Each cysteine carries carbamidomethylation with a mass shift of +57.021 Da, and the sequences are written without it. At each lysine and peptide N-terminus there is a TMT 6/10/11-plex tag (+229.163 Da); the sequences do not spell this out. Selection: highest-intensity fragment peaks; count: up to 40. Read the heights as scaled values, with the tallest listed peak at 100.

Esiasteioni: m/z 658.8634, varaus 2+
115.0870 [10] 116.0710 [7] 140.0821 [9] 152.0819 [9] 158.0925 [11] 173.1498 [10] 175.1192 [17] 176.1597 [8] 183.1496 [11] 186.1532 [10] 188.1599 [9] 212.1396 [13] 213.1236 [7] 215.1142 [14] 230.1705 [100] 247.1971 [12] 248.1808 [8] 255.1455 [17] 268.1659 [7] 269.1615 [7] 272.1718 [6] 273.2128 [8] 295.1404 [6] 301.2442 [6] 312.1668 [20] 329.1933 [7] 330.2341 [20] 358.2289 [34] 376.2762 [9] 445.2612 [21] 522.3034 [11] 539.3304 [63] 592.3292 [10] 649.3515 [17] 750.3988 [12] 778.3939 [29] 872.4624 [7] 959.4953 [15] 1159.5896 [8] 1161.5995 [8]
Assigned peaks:
ion	m/z
y1 +R	175.1192
y2 +P	272.1718
y3 +G	329.1933
y5 +PL	539.3304
y8 +FGE	872.4624
y9 +S	959.4953
b1 +Q	358.2289
b2 +S	445.2612
b3 +F	592.3292
b4 +G	649.3515
b5 +E	778.3939
y1-NH3	158.0925
y2-NH3	255.1455
y3-NH3	312.1668
y5-NH3	522.3034
a1	330.2341
a5	750.3988
int. PLG	268.1659
whole tag	230.1705
Candidate sequences:
#1 QSFGEPLGPR - 0.99
Modifications: only the fixed ones | Formula: C56[13C]4H94N15[15N]O17 | Calculated monoisotopic mass: 1315.7087 Da | Error: +2.7 ppm | Share of listed intensity explained: 69% | Bond coverage: 8 of 9 | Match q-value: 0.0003 | Residues whose order the peaks leave open: P6-L7

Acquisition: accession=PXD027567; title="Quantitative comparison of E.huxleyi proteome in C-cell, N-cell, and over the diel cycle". The sample is from Emiliania huxleyi. For digestion, trypsin was used. Measured on Q Exactive HF (HCD).